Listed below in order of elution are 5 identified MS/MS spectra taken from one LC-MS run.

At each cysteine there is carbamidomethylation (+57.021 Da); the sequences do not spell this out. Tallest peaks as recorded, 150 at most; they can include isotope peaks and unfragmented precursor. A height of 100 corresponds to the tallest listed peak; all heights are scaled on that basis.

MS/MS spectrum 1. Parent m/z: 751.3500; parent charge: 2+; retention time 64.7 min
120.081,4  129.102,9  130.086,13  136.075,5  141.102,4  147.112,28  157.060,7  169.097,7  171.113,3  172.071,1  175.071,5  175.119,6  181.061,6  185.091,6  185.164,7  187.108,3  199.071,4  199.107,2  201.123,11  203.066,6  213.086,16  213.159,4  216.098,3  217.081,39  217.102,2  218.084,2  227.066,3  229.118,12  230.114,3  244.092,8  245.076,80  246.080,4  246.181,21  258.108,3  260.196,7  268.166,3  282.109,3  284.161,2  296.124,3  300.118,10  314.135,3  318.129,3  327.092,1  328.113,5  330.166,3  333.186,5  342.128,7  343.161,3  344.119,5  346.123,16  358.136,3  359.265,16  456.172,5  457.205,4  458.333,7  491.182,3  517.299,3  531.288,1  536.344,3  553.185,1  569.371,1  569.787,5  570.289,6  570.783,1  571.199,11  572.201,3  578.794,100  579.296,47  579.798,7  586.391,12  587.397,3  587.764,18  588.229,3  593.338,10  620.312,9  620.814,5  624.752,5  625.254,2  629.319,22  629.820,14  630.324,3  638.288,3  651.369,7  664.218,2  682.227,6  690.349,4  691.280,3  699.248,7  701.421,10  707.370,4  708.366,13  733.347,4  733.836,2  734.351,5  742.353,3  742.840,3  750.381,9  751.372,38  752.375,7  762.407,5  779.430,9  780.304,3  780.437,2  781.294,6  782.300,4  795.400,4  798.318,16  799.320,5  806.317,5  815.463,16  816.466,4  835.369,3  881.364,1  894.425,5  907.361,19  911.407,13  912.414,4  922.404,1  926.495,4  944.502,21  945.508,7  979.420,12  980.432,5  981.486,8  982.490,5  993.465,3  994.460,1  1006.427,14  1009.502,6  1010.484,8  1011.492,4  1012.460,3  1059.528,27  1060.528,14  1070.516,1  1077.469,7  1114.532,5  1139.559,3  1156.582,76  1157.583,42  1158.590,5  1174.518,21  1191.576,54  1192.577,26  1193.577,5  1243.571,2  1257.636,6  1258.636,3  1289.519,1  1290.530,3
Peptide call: DQ[Deamidated]TPDENDQVIVK
Est. probability: 99%
Also possible: nothing close
Mods: deamidation on Q2; Chemical formula: C62H100N16O27; Species: Homo sapiens
Explained peaks: y10++ 578.794; b2 245.076; y10 1156.582; y10++ 13C 579.296; y10 13C 1157.583; a2 217.081; y1 147.112; y9 1059.528; y11++ 629.319; y8 944.502; y2 246.181; b3 346.123; y7 815.463; y3 359.265; internal PD 213.086; y11++ 13C 629.820; y9 13C 1060.528; y1-NH3 130.086; y5 586.391; internal PDEND 571.199; y6 701.421; y11-H2O++ 620.312; y1-H2O 129.102; internal EN 244.092; internal PDE 342.128; y8 13C 945.508; y10++ 13C2 579.798; y4 458.333; internal VI-CO 185.164; internal PD-CO 185.091; y10-H2O++ 13C 570.289; y11 1257.636; b3-H2O 328.113; y10-H2O++ 569.787; internal PDEN 456.172; y11-H2O++ 13C 620.814; y10 13C2 1158.590; b2 13C 246.080; internal NDQV 457.205; internal VI 213.159; y8-H2O 926.495; y7 13C 816.466; internal DQV 343.161; internal TPD-H2O 296.124; y10-NH3 1139.559; a3 318.129; y5 13C 587.397; internal NDQ 358.136; internal TP-CO 171.113; internal EN-CO 216.098; y11++ 13C2 630.324; precursor-NH3++ 742.840; internal PDEND 13C 572.201; y11 13C 1258.636; b2-H2O 227.066; internal TPD 314.135; precursor-H2O++ 742.353; a2 13C 218.084; internal TP 199.107
Apparently also in the isolation window: DLTPAVTDNDEADK (2+, m/z 752.34): b2 229.118; b3 330.166; y7 806.317; y8 907.361; y9 1006.427; y10 1077.469; y11 1174.518

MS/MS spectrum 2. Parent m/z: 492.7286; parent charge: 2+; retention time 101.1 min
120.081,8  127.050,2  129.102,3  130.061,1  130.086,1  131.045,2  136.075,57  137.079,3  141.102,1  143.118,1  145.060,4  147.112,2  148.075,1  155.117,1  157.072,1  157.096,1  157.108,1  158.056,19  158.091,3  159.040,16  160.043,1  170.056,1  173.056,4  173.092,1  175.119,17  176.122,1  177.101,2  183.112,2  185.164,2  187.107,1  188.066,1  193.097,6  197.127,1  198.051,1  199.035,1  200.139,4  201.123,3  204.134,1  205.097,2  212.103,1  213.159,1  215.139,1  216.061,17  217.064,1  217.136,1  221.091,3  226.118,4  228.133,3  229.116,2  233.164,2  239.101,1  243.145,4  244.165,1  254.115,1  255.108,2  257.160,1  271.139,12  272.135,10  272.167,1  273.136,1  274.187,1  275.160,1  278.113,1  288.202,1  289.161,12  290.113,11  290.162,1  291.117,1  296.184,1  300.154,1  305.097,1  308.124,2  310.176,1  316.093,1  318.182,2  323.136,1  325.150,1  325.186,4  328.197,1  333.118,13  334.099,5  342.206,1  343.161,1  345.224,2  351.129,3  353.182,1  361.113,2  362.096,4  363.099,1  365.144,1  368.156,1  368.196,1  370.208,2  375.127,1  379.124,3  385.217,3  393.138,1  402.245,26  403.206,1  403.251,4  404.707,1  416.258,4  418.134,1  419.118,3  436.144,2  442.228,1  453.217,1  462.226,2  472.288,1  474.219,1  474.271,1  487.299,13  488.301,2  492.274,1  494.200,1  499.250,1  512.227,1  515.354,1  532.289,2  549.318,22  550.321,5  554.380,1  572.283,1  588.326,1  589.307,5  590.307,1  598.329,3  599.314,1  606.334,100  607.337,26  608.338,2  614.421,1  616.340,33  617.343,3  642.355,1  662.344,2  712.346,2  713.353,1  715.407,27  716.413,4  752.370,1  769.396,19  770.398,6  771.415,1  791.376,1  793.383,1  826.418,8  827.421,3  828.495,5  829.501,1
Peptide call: [Carbamyl]-N[Deamidated]GYGFINR
Est. probability: 99%
Also possible: nothing close
Mods: carbamylation on the N-terminus and deamidation on N1; Chemical formula: C43H61N13O14
Explained peaks: y5 606.334; imm(Y) 136.075; y5 13C 607.337; y3 402.245; y4 549.318; y6 769.396; b2 216.061; y1 175.119; b1 159.040; y2 289.161; y2-NH3 272.135; y7 826.418; imm(F) 120.081; y6 13C 770.398; internal GY-CO 193.097; y5-NH3 589.307; y4 13C 550.321; b3-NH3 362.096; y3 13C 403.251; internal IN-CO 200.139; imm(Y) 13C 137.079; internal GY 221.091; y7 13C 827.421; y1-NH3 158.091; y3-NH3 385.217; a3 351.129; internal IN 228.133; b3 379.124; b4-NH3 419.118; b4 436.144; internal GF-CO 177.101; internal GF 205.097; b3-H2O 361.113; a1 131.045; y5 13C2 608.338; y4-NH3 532.289; internal GFI 318.182; b4-H2O 418.134; y5-NH3 13C 590.307; b2 13C 217.064; a2 188.066; y6-NH3 752.370; internal GYG 278.113; y4++ 275.160; y2-NH3 13C 273.136; b2-H2O 198.051; y2 13C 290.162; y1-H2O 157.108; b2-NH3 199.035; y1 13C 176.122; b3-NH3 13C 363.099; b1 13C 160.043

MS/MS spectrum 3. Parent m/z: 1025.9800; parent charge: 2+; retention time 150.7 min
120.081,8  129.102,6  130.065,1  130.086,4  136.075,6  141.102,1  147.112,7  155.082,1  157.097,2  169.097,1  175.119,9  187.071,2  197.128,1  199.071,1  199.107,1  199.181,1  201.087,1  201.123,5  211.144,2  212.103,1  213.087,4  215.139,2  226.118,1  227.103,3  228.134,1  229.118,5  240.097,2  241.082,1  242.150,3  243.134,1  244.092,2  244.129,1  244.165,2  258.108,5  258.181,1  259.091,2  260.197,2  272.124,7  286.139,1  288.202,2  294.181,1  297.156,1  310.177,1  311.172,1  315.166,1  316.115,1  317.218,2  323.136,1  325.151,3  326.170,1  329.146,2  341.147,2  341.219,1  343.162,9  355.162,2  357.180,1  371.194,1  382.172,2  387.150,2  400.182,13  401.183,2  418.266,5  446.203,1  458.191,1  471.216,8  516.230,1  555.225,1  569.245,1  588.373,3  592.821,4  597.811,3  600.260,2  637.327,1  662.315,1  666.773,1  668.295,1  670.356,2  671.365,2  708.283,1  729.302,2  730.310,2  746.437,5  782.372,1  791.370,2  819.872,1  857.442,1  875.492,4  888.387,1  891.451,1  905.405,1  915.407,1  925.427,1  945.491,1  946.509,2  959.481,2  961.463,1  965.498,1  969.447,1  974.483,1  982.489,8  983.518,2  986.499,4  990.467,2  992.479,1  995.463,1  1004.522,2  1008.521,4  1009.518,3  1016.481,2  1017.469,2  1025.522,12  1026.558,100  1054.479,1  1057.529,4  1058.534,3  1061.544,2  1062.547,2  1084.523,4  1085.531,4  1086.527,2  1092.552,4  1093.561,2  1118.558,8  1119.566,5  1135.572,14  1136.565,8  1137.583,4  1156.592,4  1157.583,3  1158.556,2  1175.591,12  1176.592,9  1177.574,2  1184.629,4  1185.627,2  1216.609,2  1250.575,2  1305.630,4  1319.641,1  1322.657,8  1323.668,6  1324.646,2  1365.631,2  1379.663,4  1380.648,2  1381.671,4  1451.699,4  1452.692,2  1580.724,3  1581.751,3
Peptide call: [Carbamyl]-DLAGAEEFGGGEEGTGLTGIK
Est. probability: 99%
Also possible: nothing close
Mods: carbamylation on the N-terminus; Chemical formula: C86H135N23O35; Species: Homo sapiens
Explained peaks: b4 400.182; y13 1175.591; b3 343.162; y13 13C 1176.592; b5 471.216; y12 1118.558; y14 1322.657; imm(F) 120.081; y1 147.112; b2 272.124; y1-H2O 129.102; y14 13C 1323.668; y4 418.266; y12 13C 1119.566; internal GAE 258.108; y8 746.437; y1-NH3 130.086; y15 1451.699; y10-H2O 986.499; y14-NH3 1305.630; y9 875.492; y6 588.373; b3-H2O 325.151; internal LAG 242.150; y16 1580.724; internal GAEE 387.150; y15 13C 1452.692; y3 317.218; b6 600.260; y11 1061.544; internal EE 259.091; precursor-NH3++ 1017.469; internal GGE 244.092; y11 13C 1062.547; b4-H2O 382.172; y2 260.197; b4 13C 401.183; internal LT 215.139; y13-NH3 1158.556; b7 729.302; y10 1004.522; internal GE 187.071; b7 13C 730.310; internal AGAE 329.146; internal GAE-H2O 240.097; a2 244.129; internal AE 201.087; internal LT-H2O 197.128; y16-NH3++ 782.372; internal EE-H2O 241.082; internal GEE 316.115; a3 315.166

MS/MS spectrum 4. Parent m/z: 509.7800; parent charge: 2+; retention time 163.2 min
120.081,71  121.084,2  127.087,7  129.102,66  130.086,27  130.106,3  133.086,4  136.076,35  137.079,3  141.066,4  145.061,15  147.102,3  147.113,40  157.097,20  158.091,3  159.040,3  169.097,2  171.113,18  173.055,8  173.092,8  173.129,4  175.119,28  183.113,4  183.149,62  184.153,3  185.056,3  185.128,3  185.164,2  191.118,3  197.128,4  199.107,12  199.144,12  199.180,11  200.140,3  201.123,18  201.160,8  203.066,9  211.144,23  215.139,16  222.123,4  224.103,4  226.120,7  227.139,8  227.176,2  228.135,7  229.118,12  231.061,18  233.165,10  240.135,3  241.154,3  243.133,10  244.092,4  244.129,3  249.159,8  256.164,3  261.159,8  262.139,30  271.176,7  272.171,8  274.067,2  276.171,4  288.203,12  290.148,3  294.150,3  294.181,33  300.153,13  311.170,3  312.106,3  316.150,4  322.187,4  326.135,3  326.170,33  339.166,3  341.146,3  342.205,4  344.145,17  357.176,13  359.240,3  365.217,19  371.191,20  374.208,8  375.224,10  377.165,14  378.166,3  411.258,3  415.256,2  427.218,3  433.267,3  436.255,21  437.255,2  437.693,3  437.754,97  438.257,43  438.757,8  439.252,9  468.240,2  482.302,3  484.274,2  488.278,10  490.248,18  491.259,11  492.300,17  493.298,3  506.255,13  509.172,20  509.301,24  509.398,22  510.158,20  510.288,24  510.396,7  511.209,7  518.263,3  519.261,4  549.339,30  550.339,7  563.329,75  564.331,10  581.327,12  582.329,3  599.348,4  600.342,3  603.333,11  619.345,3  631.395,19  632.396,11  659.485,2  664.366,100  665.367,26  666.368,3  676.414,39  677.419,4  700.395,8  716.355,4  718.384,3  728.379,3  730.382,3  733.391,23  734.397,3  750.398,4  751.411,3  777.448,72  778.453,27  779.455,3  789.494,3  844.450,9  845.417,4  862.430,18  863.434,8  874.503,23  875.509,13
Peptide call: [Carbamyl]-TPLDLAAFK
Est. probability: 99%
Also possible: nothing close
Mods: carbamylation on the N-terminus; Chemical formula: C47H75N11O14; Species: Homo sapiens
Explained peaks: y6 664.366; y8++ 437.754; y7 777.448; imm(F) 120.081; y1-H2O 129.102; y8++ 13C 438.257; y1 147.113; internal PLD 326.170; y2 294.181; y5 549.339; y1-NH3 130.086; y7 13C 778.453; y6 13C 665.367; internal PLDLA 510.288; y8 874.503; y4 436.255; internal DLAA 371.191; y3 365.217; b1 145.061; internal DLA 300.153; y8 13C 875.509; internal PLDLAA 581.327; internal PLDL 439.252; y8++ 13C2 438.757; y5 13C 550.339; b2-H2O 224.103; y2-H2O 276.171; internal LAA 256.164; y7 13C2 779.455; y1-H2O 13C 130.106; y6 13C2 666.368; internal PLDLAA 13C 582.329; internal AAF 290.148; y4 13C 437.255; imm(F) 13C 121.084

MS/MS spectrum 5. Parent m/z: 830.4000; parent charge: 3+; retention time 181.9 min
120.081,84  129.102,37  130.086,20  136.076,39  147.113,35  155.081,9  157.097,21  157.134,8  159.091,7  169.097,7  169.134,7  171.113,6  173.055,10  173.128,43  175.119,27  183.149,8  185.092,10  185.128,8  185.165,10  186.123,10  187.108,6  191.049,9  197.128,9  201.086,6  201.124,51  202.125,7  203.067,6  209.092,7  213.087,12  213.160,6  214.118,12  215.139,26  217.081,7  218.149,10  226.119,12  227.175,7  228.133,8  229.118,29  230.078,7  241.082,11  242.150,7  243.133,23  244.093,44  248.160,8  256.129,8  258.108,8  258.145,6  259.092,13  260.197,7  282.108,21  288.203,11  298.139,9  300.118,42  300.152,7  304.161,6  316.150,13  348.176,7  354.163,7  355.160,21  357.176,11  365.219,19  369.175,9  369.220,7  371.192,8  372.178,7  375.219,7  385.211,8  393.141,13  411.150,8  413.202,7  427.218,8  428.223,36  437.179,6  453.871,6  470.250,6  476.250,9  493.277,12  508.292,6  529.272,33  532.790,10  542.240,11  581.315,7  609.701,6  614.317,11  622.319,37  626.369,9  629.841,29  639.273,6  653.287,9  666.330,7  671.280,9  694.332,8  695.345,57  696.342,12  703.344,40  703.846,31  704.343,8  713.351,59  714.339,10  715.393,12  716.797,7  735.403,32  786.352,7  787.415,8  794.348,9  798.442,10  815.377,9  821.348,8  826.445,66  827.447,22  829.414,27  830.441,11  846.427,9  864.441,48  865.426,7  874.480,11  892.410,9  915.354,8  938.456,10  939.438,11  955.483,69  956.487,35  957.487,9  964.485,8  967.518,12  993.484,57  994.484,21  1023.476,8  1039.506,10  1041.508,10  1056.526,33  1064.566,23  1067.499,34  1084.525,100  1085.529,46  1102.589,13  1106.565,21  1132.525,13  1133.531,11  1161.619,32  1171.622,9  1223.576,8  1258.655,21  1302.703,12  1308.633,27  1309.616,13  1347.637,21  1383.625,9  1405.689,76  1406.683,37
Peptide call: [Carbamyl]-RIDTPSLEEPSDLEELEQFAK
Est. probability: 99%
Also possible: nothing close
Mods: carbamylation on the N-terminus; Chemical formula: C107H169N27O41; Species: Homo sapiens
Explained peaks: b9 1084.525; imm(F) 120.081; y12 1405.689; b8 955.483; b7 826.445; b6 713.351; y8 993.484; b6-H2O 695.345; y2-NH3 201.124; y7 864.441; b9 13C 1085.529; internal PSD 300.118; y12++ 703.344; y1-H2O 129.102; y5 622.319; y12 13C 1406.683; b3 428.223; b8 13C 956.487; y1 147.113; b9-NH3 1067.499; b4 529.272; a9 1056.526; y6 735.403; y12++ 13C 703.846; internal ID 229.118; y11 1308.633; internal LE-CO 215.139; internal LE 243.133; b7 13C 827.447; internal PS-CO 157.097; y8 13C 994.484; y9 1106.565; internal PSD-H2O 282.108; y1-NH3 130.086; y3 365.219; internal EE 259.092; internal SDL 316.150; y4 493.277; internal EE-H2O 241.082; b6++ 357.176; internal PS 185.092; a7 798.442; y2 218.149; b8-NH3 938.456; b12 1383.625; b8 13C2 957.487; y7-H2O 846.427; internal SDL-H2O 298.139; y4-NH3 476.250; internal IDTP 427.218; y12++ 13C2 704.343; internal LEQ 371.192; internal EQ 258.108; y12-H2O++ 694.332; b6-H2O++ 348.176; internal PSDL 413.202; internal DT 217.081; y2-NH3 13C 202.125; internal LEE 372.178; internal LEE-H2O 354.163; internal SD 203.067

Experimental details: The biological source of the sample is Homo sapiens. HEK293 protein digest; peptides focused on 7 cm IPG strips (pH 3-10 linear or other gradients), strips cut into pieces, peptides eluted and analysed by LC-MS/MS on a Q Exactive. Recorded for this sample: run type: fraction series; strain: HEK293; material: cells; dose: 250 µg peptide; fraction: 01. The digestion used trypsin. The method of fragmentation was HCD.